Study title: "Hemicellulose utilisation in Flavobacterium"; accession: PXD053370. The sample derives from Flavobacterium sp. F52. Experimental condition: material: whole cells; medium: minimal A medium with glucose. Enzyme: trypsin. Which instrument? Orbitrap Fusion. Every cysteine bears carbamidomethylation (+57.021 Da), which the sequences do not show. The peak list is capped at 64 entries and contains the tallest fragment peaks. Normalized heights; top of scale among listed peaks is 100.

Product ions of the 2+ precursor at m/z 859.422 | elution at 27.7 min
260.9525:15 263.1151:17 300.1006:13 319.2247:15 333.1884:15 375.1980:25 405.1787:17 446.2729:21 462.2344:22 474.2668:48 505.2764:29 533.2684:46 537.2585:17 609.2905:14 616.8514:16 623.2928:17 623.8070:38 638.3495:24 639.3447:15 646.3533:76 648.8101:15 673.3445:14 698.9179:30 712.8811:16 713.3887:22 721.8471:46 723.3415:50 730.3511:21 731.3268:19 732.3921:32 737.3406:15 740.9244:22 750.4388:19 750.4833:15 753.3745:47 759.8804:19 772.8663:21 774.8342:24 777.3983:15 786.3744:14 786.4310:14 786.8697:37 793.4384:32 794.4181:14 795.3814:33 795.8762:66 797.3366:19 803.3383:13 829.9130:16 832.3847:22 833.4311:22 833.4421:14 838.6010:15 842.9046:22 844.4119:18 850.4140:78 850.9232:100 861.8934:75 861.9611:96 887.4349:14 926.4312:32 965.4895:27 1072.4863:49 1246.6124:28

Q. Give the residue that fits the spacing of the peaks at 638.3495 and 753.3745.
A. The spacing of 115.0250 matches aspartate (D), whose residue mass is 115.0269.

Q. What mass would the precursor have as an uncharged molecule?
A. Computed: 1716.829 Da. Method: (m/z − 1.00728) × 2.

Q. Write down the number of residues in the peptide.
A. A total of 15 residues.

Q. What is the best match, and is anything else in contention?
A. KFGEAIFGDDKSFEK, 99%

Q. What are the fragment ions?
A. 638.3495: y5, 753.3745: y6, 1072.4863: y9, 795.3814: y14²⁺, 333.1884: b3, 462.2344: b4, 533.2684: b5, 646.3533: b6, 793.4384: b7, 965.4895: b9, 721.8471: b13²⁺, 786.3744: b14²⁺, 786.8697: y14-NH3²⁺, 833.4311: b8-NH3, 505.2764: a5, 850.4140: precursor-H2O²⁺, 850.9232: precursor-NH3²⁺, 405.1787: FGEA internal

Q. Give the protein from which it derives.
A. Small ribosomal subunit protein uS4 (rpsD, A0A1G5J9B9, Flavobacterium anhuiense), residues 14 to 28.

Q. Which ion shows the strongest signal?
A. At m/z 850.9232 the ion is precursor-NH3²⁺, which denotes the whole peptide after loss of ammonia.

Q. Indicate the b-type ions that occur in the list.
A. b3, b4, b5, b6, b7, b9, b13 and b14.

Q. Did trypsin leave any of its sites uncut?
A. 2, after K1 and K11.